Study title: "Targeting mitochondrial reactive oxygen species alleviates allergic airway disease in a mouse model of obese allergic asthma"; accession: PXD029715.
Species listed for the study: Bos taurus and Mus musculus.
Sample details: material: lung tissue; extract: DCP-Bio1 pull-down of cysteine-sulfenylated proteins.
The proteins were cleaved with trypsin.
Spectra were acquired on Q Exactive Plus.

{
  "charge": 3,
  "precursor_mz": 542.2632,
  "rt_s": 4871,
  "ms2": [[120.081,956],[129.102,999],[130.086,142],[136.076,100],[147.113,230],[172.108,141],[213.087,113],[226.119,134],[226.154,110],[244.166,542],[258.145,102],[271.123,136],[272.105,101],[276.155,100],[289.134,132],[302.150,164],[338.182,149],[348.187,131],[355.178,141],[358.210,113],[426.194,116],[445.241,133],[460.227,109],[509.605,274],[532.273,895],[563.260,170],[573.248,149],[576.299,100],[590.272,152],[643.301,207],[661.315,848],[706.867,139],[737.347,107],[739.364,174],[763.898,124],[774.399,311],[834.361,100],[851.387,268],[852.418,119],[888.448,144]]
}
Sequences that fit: {"C(cam)KPGFFNLESSNPK": "99%"}
Modifications: carbamidomethylation on C1; Formula: C72H109N19O22S; Intensity explained: 77%; Protein's organism: Mus musculus; Neutral mass: 1623.768 Da
Marked peaks: 120.08 is imm(F); 129.10 is y(1)-H2O; 130.09 is y(1)-NH3; 147.11 is y(1); 226.15 is y(2)-H2O; 244.17 is y(2); 271.12 is b(2)-H2O; 272.11 is b(2)-NH3; 289.13 is b(2); 302.15 is internal-PGF; 358.21 is y(3); 426.19 is b(7)++; 445.24 is y(4); 532.27 is y(5); 563.26 is internal-PGFFN; 573.25 is b(5)-NH3; 590.27 is b(5); 643.30 is y(6)-H2O; 661.32 is y(6); 737.35 is b(6); 774.40 is y(7); 834.36 is b(7)-NH3; 851.39 is b(7); 888.45 is y(8)